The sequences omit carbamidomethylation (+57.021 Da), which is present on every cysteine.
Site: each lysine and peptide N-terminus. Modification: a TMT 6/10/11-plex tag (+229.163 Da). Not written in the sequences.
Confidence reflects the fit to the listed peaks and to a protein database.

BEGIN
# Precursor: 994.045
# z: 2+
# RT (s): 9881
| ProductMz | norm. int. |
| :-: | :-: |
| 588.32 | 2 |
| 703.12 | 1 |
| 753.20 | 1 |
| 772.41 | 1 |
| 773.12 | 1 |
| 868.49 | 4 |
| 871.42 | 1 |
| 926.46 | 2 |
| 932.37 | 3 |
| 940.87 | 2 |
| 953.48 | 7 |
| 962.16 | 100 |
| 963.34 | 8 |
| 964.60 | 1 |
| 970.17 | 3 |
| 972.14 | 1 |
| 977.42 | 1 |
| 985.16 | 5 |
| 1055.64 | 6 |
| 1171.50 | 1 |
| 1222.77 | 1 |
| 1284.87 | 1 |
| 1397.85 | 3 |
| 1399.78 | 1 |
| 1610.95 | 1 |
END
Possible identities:
1. M[+15.9949]NVLNDALVAIVNAER (probable)
Molecular formula: C82[13C]4H148N23[15N]O27S
Monoisotopic mass: 1986.0771 Da
Explained intensity: 14%
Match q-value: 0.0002
Source protein: 40S ribosomal protein S15a (PAPYR_7489, A0ABQ8UJZ8)
Position in protein: 4-19
Species: Paratrimastix pyriformis
Measured neutral mass: 1986.075 Da
Annotation: y5 at 588.32 | y7 at 772.41 | b6 at 932.37 | prec-H2O^2 at 985.16 | y10 at 1055.64 | y13 at 1397.85 | b11 at 1399.78

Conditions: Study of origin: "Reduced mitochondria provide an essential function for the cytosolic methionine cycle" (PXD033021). The sample analysed here came from Paratrimastix pyriformis. Sample details: material: cells; tmt channels: differential centrifugation subcellular fractions (LOPIT). Enzymatic digestion was performed using trypsin. The instrument was Orbitrap Fusion, and the fragmentation method was CID. Fragment tolerance: 0.5 m/z.